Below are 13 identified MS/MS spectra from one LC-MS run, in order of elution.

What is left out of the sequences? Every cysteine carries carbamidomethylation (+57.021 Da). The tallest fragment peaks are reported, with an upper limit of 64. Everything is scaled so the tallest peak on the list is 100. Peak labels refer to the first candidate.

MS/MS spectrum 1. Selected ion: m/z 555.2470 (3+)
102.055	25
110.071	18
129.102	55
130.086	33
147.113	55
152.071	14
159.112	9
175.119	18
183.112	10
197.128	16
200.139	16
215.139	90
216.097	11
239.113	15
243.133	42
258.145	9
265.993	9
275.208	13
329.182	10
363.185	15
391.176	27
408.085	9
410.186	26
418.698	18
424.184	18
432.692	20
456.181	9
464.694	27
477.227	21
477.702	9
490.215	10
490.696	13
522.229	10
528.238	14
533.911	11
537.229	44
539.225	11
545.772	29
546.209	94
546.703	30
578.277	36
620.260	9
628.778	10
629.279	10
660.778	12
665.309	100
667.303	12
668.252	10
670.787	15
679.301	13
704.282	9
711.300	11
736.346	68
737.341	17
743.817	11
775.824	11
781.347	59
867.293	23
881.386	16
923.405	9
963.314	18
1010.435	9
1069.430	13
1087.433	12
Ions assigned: y1 at 147.113 | y3 at 363.185 | y4 at 477.227 | y5 at 578.277 | y6 at 665.309 | y7 at 736.346 | y12++ at 660.778 | y13++ at 711.300 | y14++ at 775.824 | b2 at 243.133 | b6 at 667.303 | b7 at 781.347 | b7++ at 391.176 | b8++ at 464.694 | y1-H2O at 129.102 | y1-NH3 at 130.086 | y2-H2O at 258.145 | y9-H2O++ at 490.215 | y12-CH4SO++ at 628.778 | y13-CH4SO++ at 679.301 | b8-NH3++ at 456.181 | b10-NH3 at 1069.430 | a2 at 215.139 | parent-CH4SO+++ at 533.911 | int TN at 216.097 | int TH at 239.113 | imm E at 102.055 | imm H at 110.071 | y12-CH4SO++ isotope at 629.279
Best match: IETHDANM(+15.99)ASTNSEK
Confidence: 0.99
Measured neutral mass: 1662.719 Da
Stretches of unproven order: H4-A6, S13-E14

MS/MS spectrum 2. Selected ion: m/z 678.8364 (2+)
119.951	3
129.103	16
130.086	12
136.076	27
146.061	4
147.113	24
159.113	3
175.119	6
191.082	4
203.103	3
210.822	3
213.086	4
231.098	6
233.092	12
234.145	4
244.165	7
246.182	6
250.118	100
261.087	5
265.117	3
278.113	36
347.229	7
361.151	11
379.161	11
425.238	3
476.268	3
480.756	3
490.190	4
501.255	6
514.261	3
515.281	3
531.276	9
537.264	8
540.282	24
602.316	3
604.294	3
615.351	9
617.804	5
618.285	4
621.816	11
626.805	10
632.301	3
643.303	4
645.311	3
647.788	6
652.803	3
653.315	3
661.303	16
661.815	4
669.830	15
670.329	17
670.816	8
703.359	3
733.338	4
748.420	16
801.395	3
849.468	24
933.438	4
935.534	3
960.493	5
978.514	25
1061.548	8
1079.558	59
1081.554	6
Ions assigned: y1 at 147.113 | y2 at 246.182 | y3 at 347.229 | y4 at 476.268 | y7 at 748.420 | y8 at 849.468 | y8++ at 425.238 | y9 at 978.514 | y10 at 1079.558 | y10++ at 540.282 | y11++ at 621.816 | b2 at 278.113 | b3 at 379.161 | y1-H2O at 129.103 | y1-NH3 at 130.086 | y9-H2O at 960.493 | y9-H2O++ at 480.756 | y10-H2O at 1061.548 | y10-H2O++ at 531.276 | b2-NH3 at 261.087 | b3-H2O at 361.151 | b4-H2O at 490.190 | a2 at 250.118 | parent-H2O++ at 669.830 | parent-NH3++ at 670.329 | int TE-CO at 203.103 | int TE-H2O at 213.086 | int TE at 231.098 | int YT at 265.117 | imm Y at 136.076
Best match: NYTETSGKETVK
Confidence: 0.99
Measured neutral mass: 1355.658 Da
Stretches of unproven order: S6-K8

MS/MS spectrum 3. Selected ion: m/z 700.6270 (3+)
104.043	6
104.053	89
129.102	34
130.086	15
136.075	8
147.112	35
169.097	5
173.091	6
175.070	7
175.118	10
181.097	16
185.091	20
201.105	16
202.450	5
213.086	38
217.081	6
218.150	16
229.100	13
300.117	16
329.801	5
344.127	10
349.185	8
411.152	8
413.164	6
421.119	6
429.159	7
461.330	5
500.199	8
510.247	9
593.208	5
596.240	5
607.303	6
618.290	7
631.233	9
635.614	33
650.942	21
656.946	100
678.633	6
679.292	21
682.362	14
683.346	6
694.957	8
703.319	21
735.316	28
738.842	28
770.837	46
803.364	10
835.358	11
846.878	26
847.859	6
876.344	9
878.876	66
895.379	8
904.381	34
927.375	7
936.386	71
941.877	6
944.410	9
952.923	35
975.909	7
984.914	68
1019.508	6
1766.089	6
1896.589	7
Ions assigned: y1 at 147.112 | y2 at 218.150 | y3 at 349.185 | y8++ at 510.247 | y10++ at 618.290 | y12++ at 735.316 | y13++ at 770.837 | y14++ at 835.358 | y15++ at 878.876 | y16++ at 936.386 | y17++ at 984.914 | y17+++ at 656.946 | b2 at 229.100 | b3 at 344.127 | b6 at 631.233 | b15++ at 876.344 | y1-H2O at 129.102 | y1-NH3 at 130.086 | y12-CH4SO++ at 703.319 | y13-CH4SO++ at 738.842 | y14-CH4SO++ at 803.364 | y15-CH4SO++ at 846.878 | y16-H2O++ at 927.375 | y17-H2O++ at 975.909 | a2 at 201.105 | parent-CH4SO+++ at 679.292 | parent-NH3+++ at 694.957 | int PD-CO at 185.091 | int PD at 213.086 | int SE at 217.081 | int PDS at 300.117 | int PDSE at 429.159 | int PDSEA at 500.199 | imm M at 104.053
Best match: MPDSEASM(+15.99)TDQQREEMAK
Confidence: 0.99
Protein: Uncharacterized protein (AXG93_673s1050, A0A176WI98)
Species: Marchantia polymorpha
Measured neutral mass: 2098.859 Da
Stretches of unproven order: S7-M8, T9-D10, Q11-E15

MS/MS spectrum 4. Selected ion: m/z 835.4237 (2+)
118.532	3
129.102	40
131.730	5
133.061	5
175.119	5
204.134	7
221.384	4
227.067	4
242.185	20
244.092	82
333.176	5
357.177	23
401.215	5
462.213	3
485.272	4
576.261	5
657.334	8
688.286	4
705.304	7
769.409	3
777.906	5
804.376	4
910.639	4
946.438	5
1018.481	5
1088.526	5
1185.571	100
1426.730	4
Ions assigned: y2 at 204.134 | y3 at 333.176 | y4 at 462.213 | y5 at 576.261 | y6 at 705.304 | y7 at 804.376 | y9 at 946.438 | y11 at 1088.526 | y12 at 1185.571 | y13++ at 657.334 | y15++ at 777.906 | b2 at 244.092 | b3 at 357.177 | b4 at 485.272 | y1-H2O at 129.102 | y6-NH3 at 688.286 | b2-NH3 at 227.067 | int LK at 242.185
Best match: DQLKPAAAAVENEEGK
Confidence: 0.99
Protein: Caprin-1 dimerization domain-containing protein (AXG93_3472s1110, A0A176WQA0)
Species: Marchantia polymorpha
Measured neutral mass: 1668.833 Da
Stretches of unproven order: G15-K16

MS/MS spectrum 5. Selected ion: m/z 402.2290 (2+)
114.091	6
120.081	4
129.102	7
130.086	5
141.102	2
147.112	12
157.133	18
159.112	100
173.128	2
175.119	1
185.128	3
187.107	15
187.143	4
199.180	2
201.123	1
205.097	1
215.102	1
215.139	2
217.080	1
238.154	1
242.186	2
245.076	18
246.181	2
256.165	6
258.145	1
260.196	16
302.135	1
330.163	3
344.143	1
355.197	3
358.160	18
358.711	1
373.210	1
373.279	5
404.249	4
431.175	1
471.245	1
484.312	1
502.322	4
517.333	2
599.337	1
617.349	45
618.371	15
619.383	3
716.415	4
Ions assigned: y1 at 147.112 | y2 at 260.196 | y3 at 373.279 | y4 at 502.322 | y5 at 617.349 | y6 at 716.415 | y6++ at 358.711 | b2 at 187.107 | b3 at 302.135 | b4 at 431.175 | y1-H2O at 129.102 | y1-NH3 at 130.086 | y2-H2O at 242.186 | y4-H2O at 484.312 | y5-H2O at 599.337 | a2 at 159.112 | int VD at 215.102 | int DE-CO at 217.080 | int DE at 245.076 | int VDE at 344.143 | int DEI at 358.160 | int DEIL at 471.245
Best match: SVDEILK
Confidence: 0.99
Measured neutral mass: 802.443 Da
Stretches of unproven order: none

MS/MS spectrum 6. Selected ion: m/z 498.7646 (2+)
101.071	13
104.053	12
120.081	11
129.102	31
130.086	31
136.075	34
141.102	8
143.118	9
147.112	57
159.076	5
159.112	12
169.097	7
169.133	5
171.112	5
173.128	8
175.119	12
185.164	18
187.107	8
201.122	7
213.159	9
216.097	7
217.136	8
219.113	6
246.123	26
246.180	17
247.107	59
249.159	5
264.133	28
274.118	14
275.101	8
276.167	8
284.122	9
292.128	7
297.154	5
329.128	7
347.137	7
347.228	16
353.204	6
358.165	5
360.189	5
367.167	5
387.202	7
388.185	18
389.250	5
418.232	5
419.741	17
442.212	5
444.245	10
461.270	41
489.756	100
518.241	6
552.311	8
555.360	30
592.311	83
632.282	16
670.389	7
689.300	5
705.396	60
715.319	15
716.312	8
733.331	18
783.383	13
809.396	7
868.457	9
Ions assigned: y1 at 147.112 | y2 at 246.180 | y3 at 347.228 | y4 at 461.270 | y5 at 592.311 | y6 at 705.396 | y6++ at 353.204 | y7 at 868.457 | b2 at 292.128 | y1-H2O at 129.102 | y1-NH3 at 130.086 | y4-NH3 at 444.245 | b2-H2O at 274.118 | b2-NH3 at 275.101 | b3-H2O at 387.202 | b3-NH3 at 388.185 | b4-H2O at 518.241 | b5-H2O at 632.282 | b6-H2O at 733.331 | a1 at 101.071 | a2 at 264.133 | parent-H2O++ at 489.756 | int TV-CO at 173.128 | int TV at 201.122 | int NT at 216.097 | int MNT-H2O at 329.128 | int MNT at 347.137 | imm M at 104.053 | imm Y at 136.075
Best match: QYLMNTVK
Confidence: 0.99
Protein: T-complex protein 1 subunit zeta (AXG93_777s1070, A0A176VNV5)
Species: Marchantia polymorpha
Measured neutral mass: 995.515 Da
Stretches of unproven order: none

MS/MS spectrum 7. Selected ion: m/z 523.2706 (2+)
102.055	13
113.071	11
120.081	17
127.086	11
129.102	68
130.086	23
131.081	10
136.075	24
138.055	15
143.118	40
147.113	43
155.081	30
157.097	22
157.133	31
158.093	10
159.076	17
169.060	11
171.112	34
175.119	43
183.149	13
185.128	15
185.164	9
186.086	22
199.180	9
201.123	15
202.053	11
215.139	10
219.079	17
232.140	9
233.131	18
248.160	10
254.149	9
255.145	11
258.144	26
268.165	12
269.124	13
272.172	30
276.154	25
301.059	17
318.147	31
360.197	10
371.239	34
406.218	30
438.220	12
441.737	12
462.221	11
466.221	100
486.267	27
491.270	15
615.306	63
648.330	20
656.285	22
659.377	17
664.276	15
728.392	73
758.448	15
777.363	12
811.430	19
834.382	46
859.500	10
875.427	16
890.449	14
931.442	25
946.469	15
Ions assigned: y1 at 175.119 | y2 at 272.172 | y3 at 371.239 | y4 at 486.267 | y5 at 615.306 | y6 at 728.392 | y7 at 875.427 | y7++ at 438.220 | y8 at 946.469 | b2 at 171.112 | b3 at 318.147 | y1-NH3 at 158.093 | y2-NH3 at 255.145 | y7-CH4SO at 811.430 | y7-CH4SO++ at 406.218 | b3-CH4SO at 254.149 | a2 at 143.118 | parent-CH4SO++ at 491.270 | imm E at 102.055
Best match: VAM(+15.99)IEDVPR
Confidence: 0.99
Measured neutral mass: 1044.527 Da
Stretches of unproven order: none

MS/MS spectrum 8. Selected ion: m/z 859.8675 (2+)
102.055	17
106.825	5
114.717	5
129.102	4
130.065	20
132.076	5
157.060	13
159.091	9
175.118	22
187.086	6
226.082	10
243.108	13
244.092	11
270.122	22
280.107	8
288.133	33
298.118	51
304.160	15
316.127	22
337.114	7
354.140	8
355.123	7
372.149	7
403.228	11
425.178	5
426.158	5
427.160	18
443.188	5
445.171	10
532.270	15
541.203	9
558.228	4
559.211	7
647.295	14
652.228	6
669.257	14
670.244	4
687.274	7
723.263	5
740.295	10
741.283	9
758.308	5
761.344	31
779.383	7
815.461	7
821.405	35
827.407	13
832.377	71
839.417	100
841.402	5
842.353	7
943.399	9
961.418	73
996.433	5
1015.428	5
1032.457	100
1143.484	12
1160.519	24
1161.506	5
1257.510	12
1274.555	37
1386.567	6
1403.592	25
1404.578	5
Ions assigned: y1 at 175.118 | y2 at 304.160 | y3 at 403.228 | y4 at 532.270 | y5 at 647.295 | y6 at 761.344 | y7 at 832.377 | y8 at 961.418 | y9 at 1032.457 | y10 at 1160.519 | y11 at 1274.555 | y12 at 1403.592 | b2 at 316.127 | b3 at 445.171 | b4 at 559.211 | b5 at 687.274 | b6 at 758.308 | y8-H2O at 943.399 | y9-NH3 at 1015.428 | y10-NH3 at 1143.484 | y12-NH3 at 1386.567 | b2-H2O at 298.118 | b3-H2O at 427.160 | b4-H2O at 541.203 | b5-H2O at 669.257 | b5-NH3 at 670.244 | b6-H2O at 740.295 | b6-NH3 at 741.283 | a1 at 102.055 | a2 at 288.133 | int EN-H2O at 226.082 | int NQ at 243.108 | int EN at 244.092 | int ENQ-H2O at 354.140 | int ENQ at 372.149 | int ENQA at 443.188 | int WENQ at 558.228 | imm W at 159.091
Best match: EWENQAEANDEVER
Confidence: 0.99
Measured neutral mass: 1717.720 Da
Stretches of unproven order: E1-W2

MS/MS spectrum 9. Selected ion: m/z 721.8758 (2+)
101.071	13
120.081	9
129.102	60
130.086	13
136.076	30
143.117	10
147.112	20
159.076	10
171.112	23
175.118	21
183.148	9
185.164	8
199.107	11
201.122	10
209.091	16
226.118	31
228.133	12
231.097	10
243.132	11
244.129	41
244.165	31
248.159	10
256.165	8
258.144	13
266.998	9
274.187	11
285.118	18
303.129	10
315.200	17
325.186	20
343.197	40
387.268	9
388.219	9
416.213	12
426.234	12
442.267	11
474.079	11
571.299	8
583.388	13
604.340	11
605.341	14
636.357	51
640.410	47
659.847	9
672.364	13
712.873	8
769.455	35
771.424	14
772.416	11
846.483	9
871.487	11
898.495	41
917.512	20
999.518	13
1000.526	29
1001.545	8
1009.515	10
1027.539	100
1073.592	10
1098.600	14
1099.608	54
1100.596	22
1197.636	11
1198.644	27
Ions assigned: y1 at 175.118 | y2 at 274.187 | y3 at 387.268 | y5 at 583.388 | y6 at 640.410 | y7 at 769.455 | y8 at 898.495 | y9 at 1027.539 | y11 at 1197.636 | b2 at 159.076 | b4 at 303.129 | b5 at 416.213 | b4-H2O at 285.118 | a5 at 388.219 | parent-H2O++ at 712.873 | int SGI at 258.144
Best match: ASSGIEEEGPVLVR
Confidence: 0.99
Protein: ubiquitinyl hydrolase 1 (MARPO_0026s0005, A0A2R6XAG6)
Species: Marchantia polymorpha
Measured neutral mass: 1441.737 Da
Stretches of unproven order: A1-S2, P10-V11

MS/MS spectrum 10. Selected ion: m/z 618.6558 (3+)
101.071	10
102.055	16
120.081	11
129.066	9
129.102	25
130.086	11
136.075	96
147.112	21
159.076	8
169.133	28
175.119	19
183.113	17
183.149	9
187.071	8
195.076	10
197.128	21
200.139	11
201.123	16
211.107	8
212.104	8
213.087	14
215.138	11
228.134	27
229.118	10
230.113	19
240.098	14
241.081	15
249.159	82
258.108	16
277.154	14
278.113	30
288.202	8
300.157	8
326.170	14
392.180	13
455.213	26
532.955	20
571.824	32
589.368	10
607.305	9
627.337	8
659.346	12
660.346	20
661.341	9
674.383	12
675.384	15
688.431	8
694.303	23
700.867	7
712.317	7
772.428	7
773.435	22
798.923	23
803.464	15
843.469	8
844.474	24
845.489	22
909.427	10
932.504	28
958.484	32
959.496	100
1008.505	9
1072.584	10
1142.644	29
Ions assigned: y1 at 147.112 | y5 at 589.368 | y6 at 688.431 | y7 at 803.464 | y8 at 932.504 | y10 at 1142.644 | y10++ at 571.824 | y12++ at 700.867 | y14++ at 798.923 | y14+++ at 532.955 | b2 at 258.108 | b6 at 712.317 | y1-H2O at 129.102 | y1-NH3 at 130.086 | y11-H2O++ at 627.337 | b2-H2O at 240.098 | b2-NH3 at 241.081 | b6-H2O at 694.303 | a1 at 101.071 | a2 at 230.113 | int EPV at 326.170 | int EPVE at 455.213 | imm E at 102.055
Best match: QEPVEEPLEDVNSLKK
Confidence: 0.99
Measured neutral mass: 1852.946 Da
Stretches of unproven order: Q1-E2, P3-V4, P7-L8, N12-K15

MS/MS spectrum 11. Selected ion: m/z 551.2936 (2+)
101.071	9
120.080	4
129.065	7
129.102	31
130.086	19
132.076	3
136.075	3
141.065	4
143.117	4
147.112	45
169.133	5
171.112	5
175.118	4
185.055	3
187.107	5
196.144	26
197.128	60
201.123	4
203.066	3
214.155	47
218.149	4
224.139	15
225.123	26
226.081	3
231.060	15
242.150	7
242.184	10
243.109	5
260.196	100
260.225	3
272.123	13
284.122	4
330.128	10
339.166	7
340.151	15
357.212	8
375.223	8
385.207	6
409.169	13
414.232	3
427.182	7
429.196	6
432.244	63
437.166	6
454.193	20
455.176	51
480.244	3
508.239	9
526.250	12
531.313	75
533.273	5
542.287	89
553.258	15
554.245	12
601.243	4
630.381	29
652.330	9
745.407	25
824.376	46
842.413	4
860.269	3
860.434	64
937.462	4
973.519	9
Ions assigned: y1 at 147.112 | y2 at 260.196 | y3 at 375.223 | y4 at 432.244 | y5 at 531.313 | y6 at 630.381 | y7 at 745.407 | y8 at 860.434 | y9 at 973.519 | b2 at 242.150 | y1-H2O at 129.102 | y1-NH3 at 130.086 | y2-H2O at 242.184 | y3-H2O at 357.212 | y4-H2O at 414.232 | b2-H2O at 224.139 | b2-NH3 at 225.123 | b3-H2O at 339.166 | b3-NH3 at 340.151 | b4-H2O at 454.193 | b4-NH3 at 455.176 | b5-H2O at 553.258 | b5-NH3 at 554.245 | b6-H2O at 652.330 | b8-H2O at 824.376 | b9-H2O at 937.462 | a1 at 101.071 | a2 at 214.155 | parent-H2O++ at 542.287 | int DD-CO at 203.066 | int DD at 231.060 | int VGD at 272.123 | int DDV at 330.128 | int VGDL at 385.207 | int DDVV at 429.196
Best match: QLDDVVGDLK
Confidence: 0.99
Measured neutral mass: 1100.573 Da
Stretches of unproven order: none

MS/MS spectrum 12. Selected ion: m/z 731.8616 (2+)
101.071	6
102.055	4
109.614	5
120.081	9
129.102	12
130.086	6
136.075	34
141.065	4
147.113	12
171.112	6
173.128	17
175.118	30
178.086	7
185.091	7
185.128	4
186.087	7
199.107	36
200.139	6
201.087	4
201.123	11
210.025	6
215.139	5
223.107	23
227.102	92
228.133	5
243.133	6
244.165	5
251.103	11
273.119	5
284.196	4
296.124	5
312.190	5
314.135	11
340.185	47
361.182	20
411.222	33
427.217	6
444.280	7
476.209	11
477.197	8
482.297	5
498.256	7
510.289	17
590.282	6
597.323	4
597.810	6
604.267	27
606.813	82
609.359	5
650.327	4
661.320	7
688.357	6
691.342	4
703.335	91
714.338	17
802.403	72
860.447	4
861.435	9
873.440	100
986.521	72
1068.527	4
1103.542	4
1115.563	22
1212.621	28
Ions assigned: y1 at 175.118 | y3 at 361.182 | y4 at 476.209 | y5 at 604.267 | y6 at 703.335 | y7 at 802.403 | y8 at 873.440 | y9 at 986.521 | y10 at 1115.563 | y11 at 1212.621 | y11++ at 606.813 | y12++ at 650.327 | b2 at 251.103 | b4 at 477.197 | b5 at 590.282 | b6 at 661.320 | y2-NH3 at 273.119 | y11-H2O++ at 597.810 | a2 at 223.107 | int AV at 171.112 | int SP at 185.091 | int LA at 185.128 | int PE-CO at 199.107 | int VQ-CO at 200.139 | int EL-CO at 215.139 | int PE at 227.102 | int VQ at 228.133 | int EL at 243.133 | int LAV at 284.196 | int SPE-H2O at 296.124 | int SPE at 314.135 | int PEL at 340.185 | int PELA at 411.222 | int SPEL at 427.217 | int PELAV at 510.289 | int PELAVV at 609.359 | imm Q at 101.071 | imm E at 102.055 | imm Y at 136.075
Best match: YSPELAVVQDADR
Confidence: 0.99
Measured neutral mass: 1461.709 Da
Stretches of unproven order: A11-D12

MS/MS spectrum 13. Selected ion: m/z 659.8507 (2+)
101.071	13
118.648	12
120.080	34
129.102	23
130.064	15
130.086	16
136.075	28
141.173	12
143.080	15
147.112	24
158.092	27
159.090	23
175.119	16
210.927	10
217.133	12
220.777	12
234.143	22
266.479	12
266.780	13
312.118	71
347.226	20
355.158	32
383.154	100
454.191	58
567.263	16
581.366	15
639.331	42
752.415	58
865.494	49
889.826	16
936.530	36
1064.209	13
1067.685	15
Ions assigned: y1 at 147.112 | y2 at 234.143 | y3 at 347.226 | y5 at 639.331 | y6 at 752.415 | y7 at 865.494 | y8 at 936.530 | b3 at 312.118 | b4 at 383.154 | b5 at 454.191 | y1-H2O at 129.102 | y1-NH3 at 130.086 | a4 at 355.158 | int AA at 143.080 | imm Q at 101.071 | imm Y at 136.075
Best match: (-17.03)-QEAAALLYELSK
Confidence: 0.99
Protein: RING-type E3 ubiquitin transferase (AXG93_4876s1120, A0A176WDT8)
Species: Marchantia polymorpha
Measured neutral mass: 1317.687 Da
Stretches of unproven order: Q1-A3, Y8-E9

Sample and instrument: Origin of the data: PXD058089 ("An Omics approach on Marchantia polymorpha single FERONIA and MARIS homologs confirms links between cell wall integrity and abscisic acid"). Material from Marchantia polymorpha was analysed. Sample conditions: run type: fraction series; material: thallus with rhizoids; pooled conditions: Tak-1, Tak-2, Mpfer-1, Mpmri-1; extract: strong cation exchange fractionation; fraction: SCX fraction 5. Proteolysis was carried out with trypsin. The instrument in this experiment was Q Exactive Plus; ions were fragmented by HCD.